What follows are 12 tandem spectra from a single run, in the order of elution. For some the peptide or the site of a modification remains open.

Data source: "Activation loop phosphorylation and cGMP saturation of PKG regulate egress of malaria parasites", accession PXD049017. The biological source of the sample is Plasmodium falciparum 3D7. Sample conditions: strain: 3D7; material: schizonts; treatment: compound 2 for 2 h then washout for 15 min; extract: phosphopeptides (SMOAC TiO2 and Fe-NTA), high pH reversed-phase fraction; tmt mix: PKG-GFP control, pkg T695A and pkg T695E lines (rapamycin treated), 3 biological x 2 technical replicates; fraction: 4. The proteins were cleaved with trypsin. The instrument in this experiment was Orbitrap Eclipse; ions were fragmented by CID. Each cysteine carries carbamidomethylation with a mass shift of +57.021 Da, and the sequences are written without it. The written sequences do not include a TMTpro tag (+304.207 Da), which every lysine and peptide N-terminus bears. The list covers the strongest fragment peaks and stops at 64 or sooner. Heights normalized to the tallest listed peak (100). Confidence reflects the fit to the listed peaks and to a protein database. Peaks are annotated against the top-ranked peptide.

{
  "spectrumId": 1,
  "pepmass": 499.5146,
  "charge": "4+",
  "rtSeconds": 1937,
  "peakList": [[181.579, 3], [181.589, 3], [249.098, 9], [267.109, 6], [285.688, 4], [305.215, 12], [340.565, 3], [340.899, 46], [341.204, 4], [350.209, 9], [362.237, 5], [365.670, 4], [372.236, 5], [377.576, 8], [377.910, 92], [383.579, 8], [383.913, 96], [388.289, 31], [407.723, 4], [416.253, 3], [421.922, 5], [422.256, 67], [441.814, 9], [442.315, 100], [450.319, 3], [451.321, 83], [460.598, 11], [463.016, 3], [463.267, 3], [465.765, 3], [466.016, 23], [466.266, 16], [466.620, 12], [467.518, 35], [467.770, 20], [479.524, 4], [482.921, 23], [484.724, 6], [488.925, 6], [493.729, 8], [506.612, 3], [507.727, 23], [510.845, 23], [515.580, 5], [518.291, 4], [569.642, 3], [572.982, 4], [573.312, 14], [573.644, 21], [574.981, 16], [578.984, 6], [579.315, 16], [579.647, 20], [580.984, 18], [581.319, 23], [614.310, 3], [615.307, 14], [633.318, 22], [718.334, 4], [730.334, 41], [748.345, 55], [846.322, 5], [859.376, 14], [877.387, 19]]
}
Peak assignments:
- EH-H2O internal, 249.098
- EH internal, 267.109
- intact tag, 305.215
- y3³⁺, 340.899
- b1, 362.237
- y4³⁺, 383.913
- y5³⁺, 422.256
- y2²⁺, 442.315
- y1, 451.321
- y6³⁺, 460.598
- b7-H3PO4²⁺, 507.727
- y3²⁺, 510.845
- b8³⁺, 515.580
- b3-H3PO4, 518.291
- b4-H3PO4, 633.318
- b5-H3PO4, 748.345
- b5, 846.322
- b6-H3PO4, 877.387
Match: GS[Phospho]SDDEHKK
Assignment confidence: 55%
Competing matches: GSS[Phospho]DDEHKK, 45%
Measured neutral mass: 1994.029 Da

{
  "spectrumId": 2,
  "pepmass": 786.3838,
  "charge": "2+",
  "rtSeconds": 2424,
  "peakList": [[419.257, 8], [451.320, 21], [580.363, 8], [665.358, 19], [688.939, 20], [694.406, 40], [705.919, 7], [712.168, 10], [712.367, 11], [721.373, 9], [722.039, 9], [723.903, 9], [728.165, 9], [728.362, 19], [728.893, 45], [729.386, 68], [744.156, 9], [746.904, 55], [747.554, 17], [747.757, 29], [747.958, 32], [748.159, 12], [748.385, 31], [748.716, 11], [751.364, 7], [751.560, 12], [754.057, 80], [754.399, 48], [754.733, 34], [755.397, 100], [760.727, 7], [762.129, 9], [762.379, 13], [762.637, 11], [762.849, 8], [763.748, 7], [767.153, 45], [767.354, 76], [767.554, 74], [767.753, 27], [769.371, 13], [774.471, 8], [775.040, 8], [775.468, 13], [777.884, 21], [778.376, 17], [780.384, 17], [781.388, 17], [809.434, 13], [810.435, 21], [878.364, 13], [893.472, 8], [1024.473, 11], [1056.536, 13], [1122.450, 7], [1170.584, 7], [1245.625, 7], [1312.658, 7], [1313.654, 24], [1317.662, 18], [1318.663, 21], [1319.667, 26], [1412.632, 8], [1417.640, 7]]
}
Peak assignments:
- b1, 419.257
- y1, 451.320
- y2, 580.363
- b3-H3PO4, 665.358
- y3, 694.406
- b4-H3PO4, 780.384
- y4, 809.434
- b4, 878.364
Match: NYT[Phospho]DNEK
Assignment confidence: 90%
Competing matches: n/a
Bonds covered: 5 of 6
Measured neutral mass: 1570.753 Da
Order not fixed by the main ion series: Y2-T3

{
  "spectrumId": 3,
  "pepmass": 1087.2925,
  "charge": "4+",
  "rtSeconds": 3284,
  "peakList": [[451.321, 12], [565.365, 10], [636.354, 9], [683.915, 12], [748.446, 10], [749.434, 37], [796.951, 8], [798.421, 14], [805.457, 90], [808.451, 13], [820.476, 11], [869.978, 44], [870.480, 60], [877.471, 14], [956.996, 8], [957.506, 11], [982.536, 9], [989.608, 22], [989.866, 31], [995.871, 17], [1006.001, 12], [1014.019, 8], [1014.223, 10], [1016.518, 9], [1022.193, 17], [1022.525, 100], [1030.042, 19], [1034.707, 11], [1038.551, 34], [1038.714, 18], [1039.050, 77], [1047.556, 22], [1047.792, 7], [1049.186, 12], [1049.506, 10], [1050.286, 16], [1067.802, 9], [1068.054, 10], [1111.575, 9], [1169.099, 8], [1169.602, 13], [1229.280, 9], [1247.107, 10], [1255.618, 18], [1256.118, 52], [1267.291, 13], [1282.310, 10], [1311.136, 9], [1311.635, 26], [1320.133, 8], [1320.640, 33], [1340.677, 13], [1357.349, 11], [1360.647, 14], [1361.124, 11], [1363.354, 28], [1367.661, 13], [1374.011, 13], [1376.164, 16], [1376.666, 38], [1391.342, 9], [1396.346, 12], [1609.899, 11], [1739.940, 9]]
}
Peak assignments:
- y1, 451.321
- y2, 565.365
- b3, 636.354
- b7²⁺, 683.915
- b4, 749.434
- b9-NH3²⁺, 796.951
- y8²⁺, 798.421
- b9²⁺, 805.457
- y4, 808.451
- b5, 820.476
- b10²⁺, 869.978
- b10²⁺ 13C, 870.480
- y5-H3PO4, 877.471
- y12-H3PO4²⁺, 956.996
- y12-H3PO4²⁺ 13C, 957.506
- b12²⁺, 982.536
- y13-H3PO4²⁺, 1014.019
- b13-NH3²⁺, 1038.551
- b13-NH3²⁺ 13C, 1039.050
- b14²⁺, 1111.575
- y17-H3PO4²⁺, 1255.618
- y17-H3PO4²⁺ 13C, 1256.118
- y18-H3PO4²⁺, 1320.133
- b19-NH3²⁺, 1367.661
- b19²⁺, 1376.164
- b19²⁺ 13C, 1376.666
- b9, 1609.899
Match: TTELANKQDEPQEENGNEDTSKS[Phospho]NENK
Assignment confidence: 90%
Competing matches: n/a
Bonds covered: 12 of 26
Measured neutral mass: 4345.141 Da
Order not fixed by the main ion series: T1-E3, N6-K7, Q8-D9, P11-Q12, N15-D19, T20-S23, N24-E25

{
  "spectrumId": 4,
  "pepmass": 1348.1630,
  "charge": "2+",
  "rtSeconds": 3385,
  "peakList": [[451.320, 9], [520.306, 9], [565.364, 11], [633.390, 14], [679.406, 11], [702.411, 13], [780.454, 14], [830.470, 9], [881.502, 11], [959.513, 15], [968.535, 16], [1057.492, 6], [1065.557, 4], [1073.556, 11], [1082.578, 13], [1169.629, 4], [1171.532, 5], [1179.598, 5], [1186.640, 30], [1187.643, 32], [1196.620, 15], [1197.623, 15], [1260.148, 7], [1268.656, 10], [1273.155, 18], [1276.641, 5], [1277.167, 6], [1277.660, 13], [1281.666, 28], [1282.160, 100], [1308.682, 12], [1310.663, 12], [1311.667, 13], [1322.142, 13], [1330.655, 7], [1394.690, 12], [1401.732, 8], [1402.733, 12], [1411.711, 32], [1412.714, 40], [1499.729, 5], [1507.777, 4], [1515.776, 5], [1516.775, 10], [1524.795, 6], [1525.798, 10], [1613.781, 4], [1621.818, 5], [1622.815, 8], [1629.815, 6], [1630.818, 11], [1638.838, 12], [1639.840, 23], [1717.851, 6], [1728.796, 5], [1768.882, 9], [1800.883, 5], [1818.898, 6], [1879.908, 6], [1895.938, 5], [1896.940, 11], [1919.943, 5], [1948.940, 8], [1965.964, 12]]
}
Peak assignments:
- y1, 451.320
- b2, 520.306
- y2, 565.364
- b3, 633.390
- y3, 679.406
- b4-H3PO4, 702.411
- y4, 780.454
- b5-H3PO4, 830.470
- y5, 881.502
- b6-H3PO4, 959.513
- y6, 968.535
- b6, 1057.492
- y7-NH3, 1065.557
- b7-H3PO4, 1073.556
- y7, 1082.578
- b7, 1171.532
- y8-NH3, 1179.598
- b8-H3PO4, 1186.640
- b8-H3PO4 13C, 1187.643
- y8, 1196.620
- y8 13C, 1197.623
- y9, 1310.663
- y9 13C, 1311.667
- y10-NH3, 1394.690
- b10-H3PO4, 1401.732
- b10-H3PO4 13C, 1402.733
- y10, 1411.711
- y10 13C, 1412.714
- y11-NH3, 1507.777
- b11-H3PO4, 1515.776
- b11-H3PO4 13C, 1516.775
- y11, 1524.795
- y11 13C, 1525.798
- y12-NH3, 1621.818
- y12-NH3 13C, 1622.815
- b12-H3PO4, 1629.815
- y12, 1638.838
- y14, 1895.938
- y14 13C, 1896.940
Match: TNIS[Phospho]QENITNNNSTTNNK
Assignment confidence: 99%
Competing matches: n/a
Bonds covered: 15 of 17
Measured neutral mass: 2694.311 Da
Order not fixed by the main ion series: T1-N2, Q5-E6

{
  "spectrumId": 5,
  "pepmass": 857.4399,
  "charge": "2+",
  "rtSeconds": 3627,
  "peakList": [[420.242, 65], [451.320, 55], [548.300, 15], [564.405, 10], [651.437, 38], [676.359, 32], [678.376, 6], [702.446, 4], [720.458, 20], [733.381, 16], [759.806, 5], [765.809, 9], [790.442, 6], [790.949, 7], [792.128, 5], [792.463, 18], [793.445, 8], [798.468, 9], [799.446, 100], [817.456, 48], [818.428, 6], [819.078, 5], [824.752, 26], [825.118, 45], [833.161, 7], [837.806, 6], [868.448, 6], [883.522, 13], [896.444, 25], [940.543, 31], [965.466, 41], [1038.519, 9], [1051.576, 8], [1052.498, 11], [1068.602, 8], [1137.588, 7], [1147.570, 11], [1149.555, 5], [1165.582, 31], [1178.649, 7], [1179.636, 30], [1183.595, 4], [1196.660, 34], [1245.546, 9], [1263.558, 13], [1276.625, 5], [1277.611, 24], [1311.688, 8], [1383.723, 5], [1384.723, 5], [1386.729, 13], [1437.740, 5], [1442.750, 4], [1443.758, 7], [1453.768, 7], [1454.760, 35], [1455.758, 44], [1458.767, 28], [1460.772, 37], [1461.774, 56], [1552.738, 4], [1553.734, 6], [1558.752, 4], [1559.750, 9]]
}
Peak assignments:
- b1, 420.242
- y1, 451.320
- b2, 548.300
- y2, 564.405
- y3, 651.437
- b3, 676.359
- y4-H3PO4, 720.458
- b4, 733.381
- y4, 818.428
- a5, 868.448
- y5-H3PO4, 883.522
- b5, 896.444
- y6-H3PO4, 940.543
- b6-H3PO4, 965.466
- y6, 1038.519
- b7-H3PO4, 1052.498
- y7-H3PO4, 1068.602
- y7-NH3, 1149.555
- b8-H3PO4, 1165.582
- y8-H3PO4, 1196.660
- b8-H2O, 1245.546
- b8, 1263.558
- y8-H2O, 1276.625
- y8-NH3, 1277.611
Match: DQQGYS[Phospho]SIK
Assignment confidence: 98%
Competing matches: n/a
Bonds covered: 8 of 8
Measured neutral mass: 1712.865 Da
Order not fixed by the main ion series: none

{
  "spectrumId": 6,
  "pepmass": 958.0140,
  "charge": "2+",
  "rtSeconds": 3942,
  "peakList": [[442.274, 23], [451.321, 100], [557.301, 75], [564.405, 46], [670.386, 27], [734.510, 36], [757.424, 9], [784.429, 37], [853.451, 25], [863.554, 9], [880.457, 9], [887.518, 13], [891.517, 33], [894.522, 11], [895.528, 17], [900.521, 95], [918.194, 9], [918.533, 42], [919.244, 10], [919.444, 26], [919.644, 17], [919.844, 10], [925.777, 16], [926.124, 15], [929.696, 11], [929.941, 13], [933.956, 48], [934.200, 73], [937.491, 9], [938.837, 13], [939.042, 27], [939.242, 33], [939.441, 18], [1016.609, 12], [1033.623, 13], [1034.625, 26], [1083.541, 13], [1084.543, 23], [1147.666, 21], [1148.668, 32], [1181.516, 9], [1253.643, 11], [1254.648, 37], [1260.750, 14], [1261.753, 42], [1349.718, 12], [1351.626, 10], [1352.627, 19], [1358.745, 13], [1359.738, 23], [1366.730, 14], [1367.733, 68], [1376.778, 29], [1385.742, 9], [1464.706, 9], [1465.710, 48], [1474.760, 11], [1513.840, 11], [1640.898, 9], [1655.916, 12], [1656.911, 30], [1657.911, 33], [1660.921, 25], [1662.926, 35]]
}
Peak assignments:
- b1, 442.274
- y1, 451.321
- b2, 557.301
- y2, 564.405
- b3, 670.386
- y4, 734.510
- b4, 784.429
- b5-H3PO4, 853.451
- y5, 863.554
- y7-H3PO4, 1033.623
- b7-H3PO4, 1083.541
- y8-H3PO4, 1147.666
- b7, 1181.516
- b9-H3PO4, 1253.643
- y9-H3PO4, 1260.750
- b9, 1351.626
- b10-H3PO4, 1366.730
- b10, 1464.706
Match: HDINS[Phospho]TEGIIK
Assignment confidence: 60%
Competing matches: HDINST[Phospho]EGIIK, 40%
Measured neutral mass: 1914.013 Da

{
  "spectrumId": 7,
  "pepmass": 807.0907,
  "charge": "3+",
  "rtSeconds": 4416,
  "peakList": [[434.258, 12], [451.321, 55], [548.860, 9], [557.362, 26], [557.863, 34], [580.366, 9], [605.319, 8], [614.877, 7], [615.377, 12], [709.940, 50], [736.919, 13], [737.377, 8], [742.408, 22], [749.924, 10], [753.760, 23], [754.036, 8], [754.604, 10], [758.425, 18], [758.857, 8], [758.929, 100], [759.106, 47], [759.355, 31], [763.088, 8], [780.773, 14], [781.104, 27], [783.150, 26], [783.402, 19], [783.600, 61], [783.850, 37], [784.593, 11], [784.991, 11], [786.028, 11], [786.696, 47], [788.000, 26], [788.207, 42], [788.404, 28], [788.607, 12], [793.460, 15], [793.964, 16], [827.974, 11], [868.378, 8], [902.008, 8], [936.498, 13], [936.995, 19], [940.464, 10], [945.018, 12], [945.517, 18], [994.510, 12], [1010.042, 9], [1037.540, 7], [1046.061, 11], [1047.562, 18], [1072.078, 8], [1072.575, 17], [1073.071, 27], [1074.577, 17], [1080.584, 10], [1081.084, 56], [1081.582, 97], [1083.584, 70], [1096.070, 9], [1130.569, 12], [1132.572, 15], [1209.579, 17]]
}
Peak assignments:
- b1, 434.258
- y1, 451.321
- y4²⁺, 557.362
- y4²⁺ 13C, 557.863
- y5²⁺, 614.877
- b4-H3PO4, 737.377
- y9-NH3²⁺, 827.974
Match: ES[Phospho]FSINEDETKK
Assignment confidence: 45%
Competing matches: ESFS[Phospho]INEDETKK, 45%
Measured neutral mass: 2418.250 Da

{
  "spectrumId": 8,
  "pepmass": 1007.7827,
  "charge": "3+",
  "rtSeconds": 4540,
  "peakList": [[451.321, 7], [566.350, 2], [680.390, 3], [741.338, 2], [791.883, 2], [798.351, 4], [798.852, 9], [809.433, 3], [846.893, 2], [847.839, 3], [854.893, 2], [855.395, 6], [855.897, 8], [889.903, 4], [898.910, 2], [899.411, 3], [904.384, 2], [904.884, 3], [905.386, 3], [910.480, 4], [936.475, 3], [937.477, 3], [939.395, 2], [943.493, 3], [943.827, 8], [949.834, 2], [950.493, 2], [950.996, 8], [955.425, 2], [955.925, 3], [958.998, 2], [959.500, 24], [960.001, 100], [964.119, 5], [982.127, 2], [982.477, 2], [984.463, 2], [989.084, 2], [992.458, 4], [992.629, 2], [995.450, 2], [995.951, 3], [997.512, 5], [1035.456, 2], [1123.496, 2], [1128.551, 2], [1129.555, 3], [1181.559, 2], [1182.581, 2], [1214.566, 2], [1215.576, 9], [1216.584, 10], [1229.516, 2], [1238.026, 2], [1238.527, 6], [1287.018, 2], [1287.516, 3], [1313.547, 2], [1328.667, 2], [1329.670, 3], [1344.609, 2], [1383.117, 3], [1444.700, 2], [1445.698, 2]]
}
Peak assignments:
- y1, 451.321
- y2, 566.350
- y3, 680.390
- b11-H3PO4²⁺, 798.351
- y4, 809.433
- y12-NH3²⁺, 846.893
- b12-H3PO4²⁺, 854.893
- y12²⁺, 855.395
- y12²⁺ 13C, 855.897
- y5, 910.480
- b6-H3PO4, 936.475
- b6-H3PO4 13C, 937.477
- y6, 997.512
- y7, 1128.551
- y7 13C, 1129.555
- b8-H3PO4, 1214.566
- y8, 1215.576
- y8 13C, 1216.584
- y9, 1328.667
Match: YQGS[Phospho]VDYDEHDISMSTENDK
Assignment confidence: 99%
Competing matches: n/a
Bonds covered: 10 of 19
Measured neutral mass: 3020.326 Da
Order not fixed by the main ion series: Y1-D8, E9-D11

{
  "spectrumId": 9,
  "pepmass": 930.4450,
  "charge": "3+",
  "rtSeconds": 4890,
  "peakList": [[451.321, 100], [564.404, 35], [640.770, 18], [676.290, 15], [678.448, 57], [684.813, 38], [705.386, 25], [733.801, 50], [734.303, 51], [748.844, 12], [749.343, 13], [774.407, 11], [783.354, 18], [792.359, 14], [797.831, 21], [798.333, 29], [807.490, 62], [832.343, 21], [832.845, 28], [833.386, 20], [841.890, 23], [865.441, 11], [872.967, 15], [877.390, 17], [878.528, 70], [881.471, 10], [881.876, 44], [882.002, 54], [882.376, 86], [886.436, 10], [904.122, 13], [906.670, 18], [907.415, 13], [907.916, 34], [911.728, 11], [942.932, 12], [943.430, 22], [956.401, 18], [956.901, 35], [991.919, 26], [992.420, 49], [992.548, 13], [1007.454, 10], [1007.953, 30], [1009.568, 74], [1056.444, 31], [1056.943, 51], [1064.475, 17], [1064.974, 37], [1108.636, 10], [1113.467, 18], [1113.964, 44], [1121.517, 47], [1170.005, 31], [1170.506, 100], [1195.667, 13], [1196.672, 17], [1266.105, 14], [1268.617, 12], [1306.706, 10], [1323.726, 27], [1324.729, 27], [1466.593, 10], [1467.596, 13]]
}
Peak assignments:
- y1, 451.321
- y2, 564.404
- b7²⁺, 640.770
- b8²⁺, 676.290
- y3, 678.448
- b9-H3PO4²⁺, 684.813
- b3, 705.386
- b9²⁺, 733.801
- b9²⁺ 13C, 734.303
- b10-H3PO4²⁺, 748.844
- b10-H3PO4²⁺ 13C, 749.343
- b4-H3PO4, 774.407
- b11-H3PO4²⁺, 792.359
- b10²⁺, 797.831
- b10²⁺ 13C, 798.333
- y4, 807.490
- b11-H2O²⁺, 832.343
- b11-H2O²⁺ 13C, 832.845
- b12-H3PO4²⁺, 841.890
- y5, 878.528
- b12-H2O²⁺, 881.876
- b12-NH3²⁺, 882.376
- b13-H3PO4²⁺, 907.415
- b14-H3PO4²⁺, 942.932
- b14-H3PO4²⁺ 13C, 943.430
- b13²⁺, 956.401
- b13²⁺ 13C, 956.901
- b14²⁺, 991.919
- b14²⁺ 13C, 992.420
- y6-NH3, 992.548
- b15-H3PO4²⁺, 1007.454
- y6, 1009.568
- b15²⁺, 1056.444
- b15²⁺ 13C, 1056.943
- b16-H3PO4²⁺, 1064.475
- b16-H3PO4²⁺ 13C, 1064.974
- y7, 1108.636
- b16²⁺, 1113.467
- b16²⁺ 13C, 1113.964
- b17²⁺, 1170.005
- y8, 1195.667
- y8 13C, 1196.672
- y9-NH3, 1306.706
- y9, 1323.726
- y9 13C, 1324.729
- b9, 1466.593
- b9 13C, 1467.596
Match: REDS[Phospho]NMYADQSVMAENIK
Assignment confidence: 99%
Competing matches: n/a
Bonds covered: 12 of 17
Measured neutral mass: 2788.313 Da
Order not fixed by the main ion series: R1-D3, S4-Y7

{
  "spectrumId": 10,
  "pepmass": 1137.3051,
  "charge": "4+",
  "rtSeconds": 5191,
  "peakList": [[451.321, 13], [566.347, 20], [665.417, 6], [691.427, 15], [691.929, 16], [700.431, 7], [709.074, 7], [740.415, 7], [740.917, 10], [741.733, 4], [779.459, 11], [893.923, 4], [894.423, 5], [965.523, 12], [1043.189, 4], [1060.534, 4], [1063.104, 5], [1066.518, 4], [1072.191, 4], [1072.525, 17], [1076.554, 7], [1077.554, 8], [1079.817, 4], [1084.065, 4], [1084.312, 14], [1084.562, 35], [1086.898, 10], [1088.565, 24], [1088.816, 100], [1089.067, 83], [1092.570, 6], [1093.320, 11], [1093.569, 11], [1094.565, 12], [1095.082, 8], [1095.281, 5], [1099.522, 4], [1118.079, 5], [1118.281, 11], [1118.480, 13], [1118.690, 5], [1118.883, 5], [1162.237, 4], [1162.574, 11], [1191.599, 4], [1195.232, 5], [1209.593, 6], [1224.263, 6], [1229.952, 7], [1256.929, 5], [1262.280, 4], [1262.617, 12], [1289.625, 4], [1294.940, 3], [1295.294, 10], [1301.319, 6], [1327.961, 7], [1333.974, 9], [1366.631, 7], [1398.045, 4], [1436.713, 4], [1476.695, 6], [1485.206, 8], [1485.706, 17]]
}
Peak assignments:
- y1, 451.321
- y2, 566.347
- y3, 665.417
- b7-H3PO4²⁺, 740.415
- b7-H3PO4²⁺ 13C, 740.917
- y4, 779.459
- y6, 965.523
- y7-H2O, 1076.554
- y7-H2O 13C, 1077.554
- y7, 1094.565
- y8, 1209.593
- y10, 1436.713
- y20-NH3²⁺, 1476.695
- y20²⁺, 1485.206
- y20²⁺ 13C, 1485.706
Match: S[Phospho]LHLKET[Phospho]PKDENEEEEENLDEGENVDK
Assignment confidence: 90%
Competing matches: n/a
Bonds covered: 9 of 26
Measured neutral mass: 4545.191 Da
Order not fixed by the main ion series: S1-T7, P8-E17, N18-L19, G22-E23

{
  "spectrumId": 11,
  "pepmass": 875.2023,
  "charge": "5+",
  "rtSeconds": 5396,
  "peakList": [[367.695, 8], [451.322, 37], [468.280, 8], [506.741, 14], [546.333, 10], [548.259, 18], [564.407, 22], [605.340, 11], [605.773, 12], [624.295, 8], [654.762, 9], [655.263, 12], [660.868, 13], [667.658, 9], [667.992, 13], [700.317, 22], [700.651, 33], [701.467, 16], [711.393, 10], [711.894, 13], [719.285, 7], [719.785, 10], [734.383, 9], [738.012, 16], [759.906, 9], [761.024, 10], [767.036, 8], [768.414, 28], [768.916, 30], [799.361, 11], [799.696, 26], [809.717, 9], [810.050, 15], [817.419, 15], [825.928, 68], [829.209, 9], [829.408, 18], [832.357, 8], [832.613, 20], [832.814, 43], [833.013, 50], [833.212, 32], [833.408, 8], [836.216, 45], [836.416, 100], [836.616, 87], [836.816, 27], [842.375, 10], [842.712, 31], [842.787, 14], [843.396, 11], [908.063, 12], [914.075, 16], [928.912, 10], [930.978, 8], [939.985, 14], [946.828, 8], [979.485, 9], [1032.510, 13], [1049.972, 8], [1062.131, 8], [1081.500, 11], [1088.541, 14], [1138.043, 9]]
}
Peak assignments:
- b3²⁺, 367.695
- y1, 451.322
- b1, 468.280
- b5²⁺, 506.741
- y6²⁺, 546.333
- b6-H3PO4²⁺, 548.259
- y2, 564.407
- b2, 605.340
- b7-H3PO4²⁺, 605.773
- b7²⁺, 654.762
- b7²⁺ 13C, 655.263
- y8²⁺, 660.868
- b11³⁺, 700.317
- b11³⁺ 13C, 700.651
- y3, 701.467
- y9²⁺, 711.393
- y9²⁺ 13C, 711.894
- b8²⁺, 719.285
- b8²⁺ 13C, 719.785
- b3, 734.383
- b12³⁺, 738.012
- y10-NH3²⁺, 759.906
- y10²⁺, 768.414
- y10²⁺ 13C, 768.916
- y11-NH3²⁺, 817.419
- y11²⁺, 825.928
- b16³⁺, 908.063
- y13-H2O²⁺, 930.978
- y13²⁺, 939.985
- b11²⁺, 1049.972
Match: YHEYDT[Phospho]DEKNDLS[Phospho]DEVDNTNDINYHIK
Assignment confidence: 95%
Competing matches: n/a
Bonds covered: 17 of 26
Measured neutral mass: 4370.975 Da
Order not fixed by the main ion series: Y4-D5, T6-D7, K9-D11, S13-D14, E15-V16, N20-D21, I22-Y24

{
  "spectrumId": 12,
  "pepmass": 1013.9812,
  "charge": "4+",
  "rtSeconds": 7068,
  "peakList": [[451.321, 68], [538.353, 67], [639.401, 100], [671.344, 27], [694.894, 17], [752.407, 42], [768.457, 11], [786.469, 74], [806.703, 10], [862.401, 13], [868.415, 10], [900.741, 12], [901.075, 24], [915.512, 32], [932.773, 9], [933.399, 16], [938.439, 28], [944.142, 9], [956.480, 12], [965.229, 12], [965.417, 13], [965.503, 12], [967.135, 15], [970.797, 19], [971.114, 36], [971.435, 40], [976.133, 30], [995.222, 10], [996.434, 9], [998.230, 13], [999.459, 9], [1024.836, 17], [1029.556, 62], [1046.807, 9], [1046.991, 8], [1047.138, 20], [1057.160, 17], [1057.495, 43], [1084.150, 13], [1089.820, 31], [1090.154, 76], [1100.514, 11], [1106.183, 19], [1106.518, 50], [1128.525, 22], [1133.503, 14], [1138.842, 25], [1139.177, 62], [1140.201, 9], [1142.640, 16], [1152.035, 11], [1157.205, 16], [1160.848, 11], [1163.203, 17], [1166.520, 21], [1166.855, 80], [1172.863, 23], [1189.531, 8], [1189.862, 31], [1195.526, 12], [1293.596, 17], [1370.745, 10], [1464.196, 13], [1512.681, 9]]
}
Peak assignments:
- y1, 451.321
- y2, 538.353
- y3, 639.401
- b3, 671.344
- b7²⁺, 694.894
- b8²⁺, 752.407
- y4-H2O, 768.457
- y4, 786.469
- y5, 915.512
- b18³⁺, 933.399
- y6, 1029.556
- b21³⁺, 1046.807
- b21³⁺ 13C, 1047.138
- b22³⁺, 1089.820
- b22³⁺ 13C, 1090.154
- b23³⁺, 1138.842
- b23³⁺ 13C, 1139.177
- y7, 1142.640
- b14²⁺, 1152.035
- y9, 1370.745
- b20²⁺, 1512.681
Match: HNDGDKIDEQM[Oxidation]S[Phospho]DINS[Phospho]VDLINEFTSK
Assignment confidence: 98%
Competing matches: n/a
Bonds covered: 13 of 25
Measured neutral mass: 4051.896 Da
Order not fixed by the main ion series: H1-D3, G4-I7, E9-I14, N15-V17